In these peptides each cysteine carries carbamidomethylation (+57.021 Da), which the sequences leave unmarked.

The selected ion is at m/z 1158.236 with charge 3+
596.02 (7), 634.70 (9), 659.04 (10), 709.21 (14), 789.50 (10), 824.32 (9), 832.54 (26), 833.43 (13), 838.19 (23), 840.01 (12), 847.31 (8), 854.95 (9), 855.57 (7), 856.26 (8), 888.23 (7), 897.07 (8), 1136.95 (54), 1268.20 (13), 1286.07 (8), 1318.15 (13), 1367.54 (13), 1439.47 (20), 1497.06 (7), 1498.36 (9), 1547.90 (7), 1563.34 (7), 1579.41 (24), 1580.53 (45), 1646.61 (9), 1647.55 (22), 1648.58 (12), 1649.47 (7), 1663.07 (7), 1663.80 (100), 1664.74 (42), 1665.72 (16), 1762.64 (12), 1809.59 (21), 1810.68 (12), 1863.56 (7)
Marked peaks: 888.23 y8 | 1663.80 y15 | 832.54 y15^2 | 1762.64 y16 +V | 1863.56 y17 +T | 1318.15 y24^2 | 1439.47 y26^2 +LE | 1579.41 y29^2 +PAI | 596.02 b6 | 709.21 b7 +L | 838.19 b8 +E | 634.70 b12^2 | 1367.54 b13 +V | 856.26 b16^2 +EIT | 1809.59 b17 +V | 1646.61 y15-17 | 1664.74 y15 M+1 | 1810.68 b17 M+1
Proposed sequence: KADPAILEPMMAVEITVPDDYLGDVM[Oxidation]GHVSSR
Est. probability: 90%
PTMs: oxidation on M26; Chemical formula: C150H242N38O50S3; Theoretical neutral mass: 3471.6724 Da; Explained intensity: 55%; Backbone bonds with an ion: 10 of 31; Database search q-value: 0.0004; Taxon: Trichococcus patagoniensis; Order taken from the database: K1-D3, P4-I6, P9-A12, E14-I15, P18-D24, V25-R32

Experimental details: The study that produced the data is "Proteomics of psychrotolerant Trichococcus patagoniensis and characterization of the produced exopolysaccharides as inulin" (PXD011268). This one is from Trichococcus patagoniensis. Recorded for this sample: strain: DSM 18806T; material: cells; treatment: growth at 30 °C; extract: French press lysate, in-gel tryptic digest; fraction: gel slice a. The proteins were cleaved with trypsin. Instrument: LTQ Orbitrap (fragmentation by CID). Fragment tolerance: 0.5 m/z.